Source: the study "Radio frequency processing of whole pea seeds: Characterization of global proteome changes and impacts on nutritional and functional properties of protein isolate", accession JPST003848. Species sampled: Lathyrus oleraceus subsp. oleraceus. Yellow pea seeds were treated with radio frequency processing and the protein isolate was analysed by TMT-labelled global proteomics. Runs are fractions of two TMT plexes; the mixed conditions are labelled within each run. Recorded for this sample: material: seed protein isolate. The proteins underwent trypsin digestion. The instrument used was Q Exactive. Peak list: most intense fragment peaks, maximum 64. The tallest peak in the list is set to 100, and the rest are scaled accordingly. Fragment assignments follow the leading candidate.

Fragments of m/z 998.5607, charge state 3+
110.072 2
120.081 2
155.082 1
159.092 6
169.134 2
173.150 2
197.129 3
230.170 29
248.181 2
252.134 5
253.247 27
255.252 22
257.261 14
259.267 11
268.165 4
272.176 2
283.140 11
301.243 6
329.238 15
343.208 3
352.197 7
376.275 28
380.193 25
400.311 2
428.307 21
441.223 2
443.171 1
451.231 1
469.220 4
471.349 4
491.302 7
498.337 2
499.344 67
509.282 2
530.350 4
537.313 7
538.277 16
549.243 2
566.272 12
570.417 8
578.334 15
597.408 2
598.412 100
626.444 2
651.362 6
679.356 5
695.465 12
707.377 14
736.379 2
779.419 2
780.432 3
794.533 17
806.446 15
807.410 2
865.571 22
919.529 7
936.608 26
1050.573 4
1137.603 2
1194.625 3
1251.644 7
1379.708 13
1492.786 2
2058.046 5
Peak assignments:
155.082	PG internal
159.092	imm(W)
169.134	VP-CO internal
197.129	VP internal
230.170	whole tag
252.134	PPG internal
268.165	AVP internal
283.140	PGQ internal
301.243	a_1
329.238	b_1
376.275	y_1
380.193	PPGQ internal
400.311	a_2
428.307	b_2
469.220	PGQW internal
471.349	a_3
491.302	y_2
499.344	b_3
566.272	PPGQW internal
570.417	a_4
578.334	y_3
598.412	b_4
679.356	PPGQWI internal
695.465	b_5
707.377	y_4
794.533	b_6
806.446	y_5
865.571	b_7
919.529	y_6
936.608	b_8
1050.573	y_7
1137.603	y_8
1194.625	y_9
1251.644	y_10
1379.708	y_12
1492.786	y_13
2058.046	y_18
Interpretation: [TMT6plex]-VVAVPVAAPPGQWIGAGGSMIVESDK[TMT6plex] (confidence 0.99)
PTMs: a TMT 6/10/11-plex tag on the N-terminus and a TMT 6/10/11-plex tag on K26 | Molecular formula: C130[13C]8H223N31[15N]2O38S | Error: +4.7 ppm | Matched intensity: 78% | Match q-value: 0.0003 | From protein: CBS domain-containing protein (KIW84_058323, A0A9D4X4N2) | Organism: Pisum sativum | Order not shown by the fragments: P9-W13, G15-A16